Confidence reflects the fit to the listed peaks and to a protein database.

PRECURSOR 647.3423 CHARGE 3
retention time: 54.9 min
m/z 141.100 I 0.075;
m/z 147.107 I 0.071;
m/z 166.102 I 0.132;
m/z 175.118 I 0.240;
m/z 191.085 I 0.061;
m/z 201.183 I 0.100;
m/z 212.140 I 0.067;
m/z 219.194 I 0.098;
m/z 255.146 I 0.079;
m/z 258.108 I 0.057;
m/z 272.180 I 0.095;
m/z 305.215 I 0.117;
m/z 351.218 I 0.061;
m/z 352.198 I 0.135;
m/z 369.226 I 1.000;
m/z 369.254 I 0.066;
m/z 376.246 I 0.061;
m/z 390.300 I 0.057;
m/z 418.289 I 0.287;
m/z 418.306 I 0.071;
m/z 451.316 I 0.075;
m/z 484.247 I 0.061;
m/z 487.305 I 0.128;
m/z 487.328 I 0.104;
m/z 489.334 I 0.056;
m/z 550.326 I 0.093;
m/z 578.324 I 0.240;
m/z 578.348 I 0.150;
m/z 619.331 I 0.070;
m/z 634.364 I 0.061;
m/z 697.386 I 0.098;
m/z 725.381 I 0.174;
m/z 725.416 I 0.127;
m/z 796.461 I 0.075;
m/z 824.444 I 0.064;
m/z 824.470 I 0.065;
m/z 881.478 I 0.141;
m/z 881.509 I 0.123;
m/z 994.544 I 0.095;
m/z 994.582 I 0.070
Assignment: [iTRAQ8plex]-LC[Carbamidomethyl]FVGLMSMIDPPR, 99%
Calculated monoisotopic mass: 1939.0036 Da | Precursor mass error: +0.7 ppm | Share of listed intensity explained: 56% | Bond coverage: 9 of 13
Fragment ions: 175.118: y1 | 255.146: y2-NH3 | 352.198: y3-NH3 | 369.226: y3 | 390.300: a1 | 418.289: b1 | 484.247: y4 | 550.326: a2 | 578.324: b2 | 697.386: a3 | 725.381: b3 | 796.461: a4 | 824.470: b4 | 881.478: b5 | 994.582: b6

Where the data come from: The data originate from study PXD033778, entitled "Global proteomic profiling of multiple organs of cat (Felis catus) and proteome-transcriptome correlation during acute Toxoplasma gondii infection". Sample organism: Felis catus. The sample: time: 7 days post-infection. Peptides were generated by digestion with trypsin. Acquisition was done on TripleTOF 5600.